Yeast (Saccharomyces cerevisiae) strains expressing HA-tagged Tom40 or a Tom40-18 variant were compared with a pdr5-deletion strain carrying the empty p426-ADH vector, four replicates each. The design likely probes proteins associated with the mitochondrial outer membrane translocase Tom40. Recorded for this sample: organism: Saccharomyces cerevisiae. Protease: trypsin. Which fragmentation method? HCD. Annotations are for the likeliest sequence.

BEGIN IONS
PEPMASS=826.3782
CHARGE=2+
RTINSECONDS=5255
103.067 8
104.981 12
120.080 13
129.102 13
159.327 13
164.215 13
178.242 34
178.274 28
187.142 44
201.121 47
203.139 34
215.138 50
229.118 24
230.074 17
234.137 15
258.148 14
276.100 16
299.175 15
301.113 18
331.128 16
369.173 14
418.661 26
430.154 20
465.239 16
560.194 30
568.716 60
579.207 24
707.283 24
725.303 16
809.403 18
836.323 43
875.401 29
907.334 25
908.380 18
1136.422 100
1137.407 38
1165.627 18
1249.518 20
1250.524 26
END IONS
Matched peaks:
y2 +LA	203.139
b2 +M(+15.99)Q	276.100
b5 +SDT	579.207
b7 +QE	836.323
b8 +A	907.334
b10 +ND	1136.422
b11 +I	1249.518
internal AND	301.113
internal EAND	430.154
b11 isotope	1250.524
Ranking:
1. M(+15.99)QSDTQEANDIVTLA | confident, 99%
Chemical formula: C66H110N18O29S; Calculated mass: 1650.7407 Da; Backbone bonds with an ion: 7 of 14; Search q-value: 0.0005; Neutral mass: 1650.742 Da; Cleavage: one end was not made by the enzyme